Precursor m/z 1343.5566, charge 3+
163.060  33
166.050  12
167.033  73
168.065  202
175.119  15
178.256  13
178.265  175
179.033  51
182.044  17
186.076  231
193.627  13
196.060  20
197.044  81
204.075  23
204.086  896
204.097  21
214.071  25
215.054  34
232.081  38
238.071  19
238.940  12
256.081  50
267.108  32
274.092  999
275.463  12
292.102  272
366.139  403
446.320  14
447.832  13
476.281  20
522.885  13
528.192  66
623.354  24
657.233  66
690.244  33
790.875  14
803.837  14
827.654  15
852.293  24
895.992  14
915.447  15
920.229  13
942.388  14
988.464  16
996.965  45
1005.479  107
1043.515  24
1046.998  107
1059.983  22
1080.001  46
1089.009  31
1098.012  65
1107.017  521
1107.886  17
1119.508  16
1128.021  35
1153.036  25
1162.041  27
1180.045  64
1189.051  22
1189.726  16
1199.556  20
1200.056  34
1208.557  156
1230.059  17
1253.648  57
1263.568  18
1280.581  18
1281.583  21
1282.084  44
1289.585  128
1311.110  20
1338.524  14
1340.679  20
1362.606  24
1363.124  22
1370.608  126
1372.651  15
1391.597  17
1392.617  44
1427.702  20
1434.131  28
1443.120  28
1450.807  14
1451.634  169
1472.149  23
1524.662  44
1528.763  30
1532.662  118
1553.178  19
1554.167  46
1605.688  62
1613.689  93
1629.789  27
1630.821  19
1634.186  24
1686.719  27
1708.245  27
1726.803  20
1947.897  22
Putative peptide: HEN[+2018.7084]TTSSPIQYEFSLTR
Probability correct: 90%
Runners-up: none in contention
Elemental formula: C164H258N28O88 | Mass error: -2.3 ppm | Share of listed intensity explained: 66% | Backbone bonds with an ion: 11 of 16 | Neutral mass: 4027.648 Da | Order not shown by the fragments: H1-E2, P8-I9, Y11-E12, S14-T16
Peak labels: oxonium HexNAc-2H2O = 168.065; y1 = 175.119; oxonium HexNAc-H2O = 186.076; oxonium HexNAc = 204.086; b2 = 267.108; oxonium NeuAc-H2O = 274.092; oxonium NeuAc = 292.102; oxonium HexHexNAc = 366.139; y4 = 476.281; oxonium Hex2HexNAc = 528.192; y5 = 623.354; oxonium HexHexNAcNeuAc = 657.233; y7 = 915.447; Y0^2 = 1005.479; y8 = 1043.515; Y1^2 = 1107.017; Y1+Fuc^2 = 1180.045; Y2^2 = 1208.557; y10 = 1253.648; Y2+Fuc^2 = 1281.583; Y2+Fuc^2 iso1 = 1282.084; Y3^2 = 1289.585; y11 = 1340.679; y12 = 1427.702; Y5^2 = 1451.634; y13 = 1528.763; y14 = 1629.789; y15-17 = 1726.803

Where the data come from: Sample conditions: organism: Papio (baboon). The proteins had been digested by trypsin. Instrument and fragmentation method: Orbitrap Fusion Lumos, HCD.